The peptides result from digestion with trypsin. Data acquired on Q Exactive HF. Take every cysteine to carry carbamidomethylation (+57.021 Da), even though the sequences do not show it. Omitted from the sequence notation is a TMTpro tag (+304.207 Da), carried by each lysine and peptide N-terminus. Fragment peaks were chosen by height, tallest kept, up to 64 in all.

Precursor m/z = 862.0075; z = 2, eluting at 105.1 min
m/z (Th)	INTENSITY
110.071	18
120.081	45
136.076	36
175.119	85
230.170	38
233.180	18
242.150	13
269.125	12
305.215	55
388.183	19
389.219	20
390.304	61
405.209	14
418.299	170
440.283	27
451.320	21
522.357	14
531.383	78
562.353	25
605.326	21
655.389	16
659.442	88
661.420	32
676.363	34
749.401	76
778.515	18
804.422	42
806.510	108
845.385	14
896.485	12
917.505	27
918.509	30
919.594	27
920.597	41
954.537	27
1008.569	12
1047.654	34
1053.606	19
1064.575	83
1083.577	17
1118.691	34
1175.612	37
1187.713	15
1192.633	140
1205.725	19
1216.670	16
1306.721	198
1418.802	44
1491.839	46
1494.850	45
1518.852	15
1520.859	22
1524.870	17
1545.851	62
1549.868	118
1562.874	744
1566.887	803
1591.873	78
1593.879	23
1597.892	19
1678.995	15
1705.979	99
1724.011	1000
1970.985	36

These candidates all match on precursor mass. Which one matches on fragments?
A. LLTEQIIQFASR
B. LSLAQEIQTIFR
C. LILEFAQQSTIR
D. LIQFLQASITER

D, sequence LIQFLQASITER. b and y ions with a match: 4 for A, 3 for B, 4 for C and 16 for D.

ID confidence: 0.99
Peak identities:
418.30  b1
1192.63  y10
806.51  b4
659.44  b3
175.12  y1
1064.58  y9
531.38  b2
390.30  a1
305.22  tag ion
120.08  imm(F)
804.42  y7
1175.61  y10-NH3
1118.69  b7
1047.65  b6
676.36  y6
918.51  y8 iso1
919.59  b5
917.51  y8
605.33  y5
389.22  int(IQF)
1205.73  b8
388.18  y3-NH3
778.52  a4
1187.71  b8-H2O
405.21  y3